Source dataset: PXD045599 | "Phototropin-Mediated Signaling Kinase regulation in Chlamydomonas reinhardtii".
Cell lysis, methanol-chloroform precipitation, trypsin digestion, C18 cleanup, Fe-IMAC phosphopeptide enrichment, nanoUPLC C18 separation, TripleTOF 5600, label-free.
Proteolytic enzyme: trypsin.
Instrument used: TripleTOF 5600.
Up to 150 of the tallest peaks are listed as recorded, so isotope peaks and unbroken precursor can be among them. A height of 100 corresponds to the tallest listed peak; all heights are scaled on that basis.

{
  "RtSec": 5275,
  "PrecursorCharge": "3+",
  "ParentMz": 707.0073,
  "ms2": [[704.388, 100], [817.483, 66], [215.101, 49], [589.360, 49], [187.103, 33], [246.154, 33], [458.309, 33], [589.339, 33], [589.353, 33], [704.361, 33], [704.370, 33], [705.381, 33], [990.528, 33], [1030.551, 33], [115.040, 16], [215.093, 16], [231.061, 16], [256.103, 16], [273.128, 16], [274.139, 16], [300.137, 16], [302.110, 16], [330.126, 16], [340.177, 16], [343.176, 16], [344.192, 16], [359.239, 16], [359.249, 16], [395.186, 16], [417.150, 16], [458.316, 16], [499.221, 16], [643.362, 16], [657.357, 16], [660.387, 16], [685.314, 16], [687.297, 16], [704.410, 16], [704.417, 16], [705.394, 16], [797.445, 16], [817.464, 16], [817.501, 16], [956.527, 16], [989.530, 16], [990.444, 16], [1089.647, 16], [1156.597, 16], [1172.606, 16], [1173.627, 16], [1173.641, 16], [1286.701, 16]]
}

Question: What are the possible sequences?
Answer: DVDWDDSLGGNQLDMVLAR (confidence 0.99)

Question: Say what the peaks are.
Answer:
246.154: y2
359.239: y3
458.309: y4
589.353: y5
704.370: y6
817.464: y7
1173.627: y11
1286.701: y12
215.101: b2
330.126: b3
1156.597: y11-17